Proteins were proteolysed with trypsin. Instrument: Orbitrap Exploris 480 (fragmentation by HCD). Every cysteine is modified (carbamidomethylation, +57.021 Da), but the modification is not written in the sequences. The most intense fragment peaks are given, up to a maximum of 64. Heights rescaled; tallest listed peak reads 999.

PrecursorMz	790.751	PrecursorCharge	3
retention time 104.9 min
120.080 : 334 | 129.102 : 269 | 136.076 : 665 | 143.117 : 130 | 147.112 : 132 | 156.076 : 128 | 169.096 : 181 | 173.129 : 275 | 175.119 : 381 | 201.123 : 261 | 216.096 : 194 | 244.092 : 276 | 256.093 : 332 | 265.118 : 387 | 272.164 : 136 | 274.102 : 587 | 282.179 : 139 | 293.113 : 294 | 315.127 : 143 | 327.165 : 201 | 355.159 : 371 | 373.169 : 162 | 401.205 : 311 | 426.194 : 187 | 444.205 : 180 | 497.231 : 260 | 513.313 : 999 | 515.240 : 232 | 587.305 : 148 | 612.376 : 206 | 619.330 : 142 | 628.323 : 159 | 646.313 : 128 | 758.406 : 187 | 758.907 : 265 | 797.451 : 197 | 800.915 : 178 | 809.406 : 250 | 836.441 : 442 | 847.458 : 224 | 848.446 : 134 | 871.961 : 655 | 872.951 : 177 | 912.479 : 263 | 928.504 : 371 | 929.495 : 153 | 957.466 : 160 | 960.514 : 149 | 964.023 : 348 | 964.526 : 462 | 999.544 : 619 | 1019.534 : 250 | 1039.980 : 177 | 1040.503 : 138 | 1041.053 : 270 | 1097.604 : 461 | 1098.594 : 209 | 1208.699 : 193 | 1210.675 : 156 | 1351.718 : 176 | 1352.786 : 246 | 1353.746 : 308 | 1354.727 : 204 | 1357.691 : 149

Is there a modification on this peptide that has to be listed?
Nope.

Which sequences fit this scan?
1) GDTVAAIAAFNEIGKDNAVPAAVR - 0.99

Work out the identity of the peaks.
120.080 (F immonium); 169.096 (int. PA); 173.129 (int. TV-CO); 175.119 (y1+); 201.123 (int. TV); 216.096 (int. NE-CO); 244.092 (int. NE); 256.093 (b3-H2O+); 274.102 (b3+); 355.159 (b4-H2O+); 373.169 (b4+); 426.194 (b5-H2O+); 444.205 (b5+); 497.231 (b6-H2O+); 513.313 (y5+); 515.240 (b6+); 612.376 (y6+); 628.323 (b7+); 797.451 (y8+); 800.915 (y15++); 836.441 (y16++); 871.961 (y17++); 912.479 (y9+); 928.504 (y18++); 964.023 (y19++); 964.526 (y19++ isotope); 999.544 (y20++); 1040.503 (b22-NH3++); 1097.604 (y11+); 1210.675 (y12+)

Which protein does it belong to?
Ancillary SecYEG translocon subunit (RL3554, Q1MDD5, Rhizobium johnstonii), residues 110 to 133; number of other genes with the same peptide: 1.

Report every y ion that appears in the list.
y1, y5, y6, y8, y9, y11, y12, y15, y16, y17, y18, y19 and y20.

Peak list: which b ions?
b3, b4, b5, b6 and b7.